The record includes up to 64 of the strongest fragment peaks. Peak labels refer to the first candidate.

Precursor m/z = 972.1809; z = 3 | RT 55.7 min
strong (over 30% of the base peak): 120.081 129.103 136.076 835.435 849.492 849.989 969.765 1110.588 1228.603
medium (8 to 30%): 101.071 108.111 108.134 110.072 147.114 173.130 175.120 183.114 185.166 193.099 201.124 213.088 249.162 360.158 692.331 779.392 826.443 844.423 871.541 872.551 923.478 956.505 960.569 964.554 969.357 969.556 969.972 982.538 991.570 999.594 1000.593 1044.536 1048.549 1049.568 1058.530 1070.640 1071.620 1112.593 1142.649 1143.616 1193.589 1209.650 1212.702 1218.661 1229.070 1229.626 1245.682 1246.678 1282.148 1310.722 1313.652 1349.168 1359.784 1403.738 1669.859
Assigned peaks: y1 (175.12), y8 (871.54), y9 (999.59), y10 (1070.64), y12 (1212.70), y13 (1359.78), b6 (692.33), y24-H2O++ (1246.68), Q immonium (101.07), F immonium (120.08), Y immonium (136.08), y8 isotope (872.55), y9 isotope (1000.59)
Potential peptides:
  KEFGTEPGAFYKEAFAAAQALLTAVQR (confidence 0.90)
Molecular formula: C134H204N34O39; Precursor mass error: +6.3 ppm; Backbone bonds with an ion: 7 of 26; Observed mass: 2913.521 Da

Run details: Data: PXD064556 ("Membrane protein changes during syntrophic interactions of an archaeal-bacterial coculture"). Organisms in this study: Nitratidesulfovibrio vulgaris str. Hildenborough and Methanococcus maripaludis S2. Cleavage enzyme: trypsin. Tandem mass spectra were obtained on Orbitrap Exploris 480 by means of HCD fragmentation.